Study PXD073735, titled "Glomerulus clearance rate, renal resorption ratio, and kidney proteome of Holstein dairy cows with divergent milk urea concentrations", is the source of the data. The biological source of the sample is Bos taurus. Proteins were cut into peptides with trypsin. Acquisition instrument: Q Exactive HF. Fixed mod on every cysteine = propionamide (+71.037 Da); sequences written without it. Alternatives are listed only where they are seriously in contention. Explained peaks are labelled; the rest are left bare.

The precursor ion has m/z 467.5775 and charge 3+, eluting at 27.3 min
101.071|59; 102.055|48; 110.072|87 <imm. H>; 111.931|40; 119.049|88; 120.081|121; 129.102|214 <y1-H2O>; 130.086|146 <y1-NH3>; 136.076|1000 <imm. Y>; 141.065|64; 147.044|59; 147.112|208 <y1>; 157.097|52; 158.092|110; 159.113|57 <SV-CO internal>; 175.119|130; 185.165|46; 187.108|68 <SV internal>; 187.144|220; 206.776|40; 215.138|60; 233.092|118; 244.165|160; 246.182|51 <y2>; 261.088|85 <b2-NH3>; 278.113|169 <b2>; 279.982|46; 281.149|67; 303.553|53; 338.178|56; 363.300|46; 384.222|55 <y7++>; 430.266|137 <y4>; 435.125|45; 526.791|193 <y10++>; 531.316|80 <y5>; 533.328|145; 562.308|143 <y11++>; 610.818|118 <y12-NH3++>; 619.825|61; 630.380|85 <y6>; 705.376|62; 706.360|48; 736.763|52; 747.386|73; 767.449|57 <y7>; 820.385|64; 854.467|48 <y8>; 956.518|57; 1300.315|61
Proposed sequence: YNAPTSHVTPSVK, probability 99%
Chemical formula: C62H97N17O20
Calculated mass: 1399.7096 Da
Explained intensity: 56%
Cleavages seen: 9 of 12
Species: Bos taurus
Measured neutral mass: 1399.711 Da
Order taken from the database: Y1-N2, P4-T5, P10-S11